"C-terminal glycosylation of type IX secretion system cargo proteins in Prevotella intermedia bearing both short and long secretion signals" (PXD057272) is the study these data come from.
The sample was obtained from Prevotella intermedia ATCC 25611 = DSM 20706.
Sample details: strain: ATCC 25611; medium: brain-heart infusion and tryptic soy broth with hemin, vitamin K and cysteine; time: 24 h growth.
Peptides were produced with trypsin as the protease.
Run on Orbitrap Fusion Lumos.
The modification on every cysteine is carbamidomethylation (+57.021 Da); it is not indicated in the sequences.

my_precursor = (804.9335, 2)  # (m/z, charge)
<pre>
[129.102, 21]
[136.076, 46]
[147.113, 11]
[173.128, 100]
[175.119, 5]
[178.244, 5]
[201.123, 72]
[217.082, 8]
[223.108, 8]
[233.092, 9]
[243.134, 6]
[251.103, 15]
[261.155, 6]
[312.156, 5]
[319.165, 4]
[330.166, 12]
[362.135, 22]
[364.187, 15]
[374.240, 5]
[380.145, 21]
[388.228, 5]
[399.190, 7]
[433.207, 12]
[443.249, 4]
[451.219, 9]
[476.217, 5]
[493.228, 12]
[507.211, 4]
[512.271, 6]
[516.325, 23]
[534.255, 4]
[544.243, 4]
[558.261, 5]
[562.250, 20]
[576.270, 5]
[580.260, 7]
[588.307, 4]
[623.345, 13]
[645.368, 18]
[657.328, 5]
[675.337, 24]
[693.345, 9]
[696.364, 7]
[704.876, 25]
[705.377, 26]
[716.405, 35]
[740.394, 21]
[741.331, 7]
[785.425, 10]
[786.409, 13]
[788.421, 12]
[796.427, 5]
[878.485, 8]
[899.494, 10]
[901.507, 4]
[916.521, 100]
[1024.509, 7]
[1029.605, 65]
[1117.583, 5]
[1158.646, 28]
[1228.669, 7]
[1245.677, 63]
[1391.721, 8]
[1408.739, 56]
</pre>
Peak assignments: 147.113: y1, 516.325: y4, 645.368: y5, 716.405: y6, 916.521: y8, 1029.605: y9, 1158.646: y10, 1245.677: y11, 623.345: y11 2+, 1408.739: y12, 704.876: y12 2+, 201.123: b2, 364.187: b3, 451.219: b4, 580.260: b5, 693.345: b6, 129.102: y1-H2O, 785.425: y7-H2O, 786.409: y7-NH3, 899.494: y8-NH3, 1391.721: y12-NH3, 696.364: y12-NH3 2+, 433.207: b4-H2O, 562.250: b5-H2O, 675.337: b6-H2O, 788.421: b7-H2O, 173.128: a2, 796.427: precursor-NH3 2+, 217.082: int(SE), 223.108: int(YS-CO), 233.092: int(YS-H2O), 243.134: int(EL), 251.103: int(YS), 312.156: int(SEL-H2O), 330.166: int(SEL), 362.135: int(YSE-H2O), 380.145: int(YSE), 443.249: int(SELL), 493.228: int(YSEL), 136.076: immonium Y, 705.377: y12 2+ isotope
Putative peptide: TVYSELLSAENRVK
ID confidence: 0.99
Not ruled out: nothing close
Modified residues: none; Molecular formula: C70H117N19O24; Mass error: +0.3 ppm; Backbone bonds with an ion: 9 of 13; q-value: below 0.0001; Order taken from the database: T1-V2, L7-S8, N11-V13